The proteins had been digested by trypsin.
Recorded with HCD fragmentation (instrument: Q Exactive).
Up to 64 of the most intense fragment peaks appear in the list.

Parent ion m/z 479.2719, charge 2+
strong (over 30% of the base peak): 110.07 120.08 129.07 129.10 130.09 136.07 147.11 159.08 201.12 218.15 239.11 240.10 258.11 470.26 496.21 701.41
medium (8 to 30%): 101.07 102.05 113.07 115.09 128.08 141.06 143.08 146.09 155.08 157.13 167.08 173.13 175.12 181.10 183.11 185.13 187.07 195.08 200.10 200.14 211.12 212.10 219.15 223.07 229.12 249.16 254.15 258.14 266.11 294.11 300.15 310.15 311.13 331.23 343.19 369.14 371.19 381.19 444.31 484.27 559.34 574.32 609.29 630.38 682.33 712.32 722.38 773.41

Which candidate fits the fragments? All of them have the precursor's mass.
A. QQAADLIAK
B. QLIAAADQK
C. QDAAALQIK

The answer is QQAADLIAK, option A. Looking at matched b and y ions, we get 7 for A, 1 for B and 1 for C.

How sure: 99%
Assignments:
  147.11 y1
  218.15 y2
  331.23 y3
  444.31 y4
  559.34 y5
  630.38 y6
  701.41 y7
  129.10 y1-H2O
  130.09 y1-NH3
  200.14 y2-H2O
  201.12 y2-NH3
  239.11 b2-H2O
  240.10 b2-NH3
  310.15 b3-H2O
  311.13 b3-NH3
  381.19 b4-H2O
  496.21 b5-H2O
  609.29 b6-H2O
  722.38 b7-H2O
  101.07 a1
  470.26 parent-H2O^2
  115.09 internal AA-CO
  143.08 internal AA
  157.13 internal IA-CO
  159.08 internal AD-CO
  185.13 internal IA
  187.07 internal AD
  200.10 internal QA
  229.12 internal DL
  258.11 internal AAD
  300.15 internal ADL
  371.19 internal AADL